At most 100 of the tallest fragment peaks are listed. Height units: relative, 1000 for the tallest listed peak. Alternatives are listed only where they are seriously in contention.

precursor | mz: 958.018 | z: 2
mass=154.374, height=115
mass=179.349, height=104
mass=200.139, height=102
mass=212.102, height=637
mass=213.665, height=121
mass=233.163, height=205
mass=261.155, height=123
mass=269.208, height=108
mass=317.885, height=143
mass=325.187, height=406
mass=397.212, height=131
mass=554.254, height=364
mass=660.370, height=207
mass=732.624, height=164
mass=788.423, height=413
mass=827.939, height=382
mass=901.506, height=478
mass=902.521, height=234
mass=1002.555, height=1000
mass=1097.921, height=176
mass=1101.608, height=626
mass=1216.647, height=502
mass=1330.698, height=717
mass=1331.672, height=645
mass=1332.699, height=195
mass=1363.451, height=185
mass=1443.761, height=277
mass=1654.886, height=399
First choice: FLPNLNDVTLQSE(+14.02)ALGR(+14.02)
Assignment confidence: highly likely
Calculated monoisotopic mass: 1914.0211 Da
Explained intensity: 74%
Bond coverage: 9 of 16
Observed mass: 1914.021 Da
Order not fixed by the main ion series: F1-L2, P3-N4, S12-R17
Ion assignments: 660.370 is y6, 788.423 is y7, 901.506 is y8, 1002.555 is y9, 1101.608 is y10, 1216.647 is y11, 1330.698 is y12, 1443.761 is y13, 1654.886 is y15, 827.939 is y15^2, 261.155 is b2, 233.163 is a2, 212.102 is PN internal, 325.187 is LPN internal, 554.254 is PNLND internal

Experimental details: Conditions of this sample: organism: bacterioplankton community (unclassified bacteria); material: seawater, 0.2-3 µm filter fraction (free-living bacteria); setting: coastal North Sea, 1 m depth, spring phytoplankton bloom; time: sampling day 7; time of day: 9 pm (late); fraction: gel slice 19. Protease: trypsin. MS/MS on Q Exactive, fragmentation by HCD.